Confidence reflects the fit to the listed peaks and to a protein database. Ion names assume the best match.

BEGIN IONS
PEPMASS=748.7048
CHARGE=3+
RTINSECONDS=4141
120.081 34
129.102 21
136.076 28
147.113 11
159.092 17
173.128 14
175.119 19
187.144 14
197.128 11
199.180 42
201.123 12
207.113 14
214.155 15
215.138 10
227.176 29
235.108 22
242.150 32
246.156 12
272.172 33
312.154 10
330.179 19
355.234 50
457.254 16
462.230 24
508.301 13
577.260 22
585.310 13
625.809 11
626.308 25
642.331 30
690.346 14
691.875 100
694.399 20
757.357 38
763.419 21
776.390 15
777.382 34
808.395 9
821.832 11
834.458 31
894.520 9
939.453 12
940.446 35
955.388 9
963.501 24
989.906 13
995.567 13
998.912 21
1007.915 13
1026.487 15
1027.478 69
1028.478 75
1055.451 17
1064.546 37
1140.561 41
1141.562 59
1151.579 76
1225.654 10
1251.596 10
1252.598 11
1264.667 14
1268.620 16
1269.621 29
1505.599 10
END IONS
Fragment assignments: y1 175.12, y2 272.17, y4 508.30, y6 694.40, y8 894.52, y9 995.57, y11 1225.65, y14++ 808.40, b2 215.14, b2-H2O 197.13, b3-H2O 312.15, b18-H2O++ 1026.49, a2 187.14, W immonium 159.09
Sequence: LTDWLDQM(ox)TETTVSVHVPR
Reliability: 90%
Modified residues: oxidation on M8 | Chemical formula: C97H154N26O33S | Bonds covered: 9 of 18 | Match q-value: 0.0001 | Protein: Antithrombin-III (serpinc1, A0A8P4GC31) | Neutral mass: 2243.093 Da
Likely interfering peptide: ILQLSYSLNSEAR/2 at m/z 747.40, with b2 227.18, y2 246.16, b3 355.23, y4 462.23, y7 776.39, y8 939.45

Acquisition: The sample was taken from Dicentrarchus labrax. Experimental condition: material: blood serum. Digest: trypsin. The instrument was Orbitrap Exploris 480.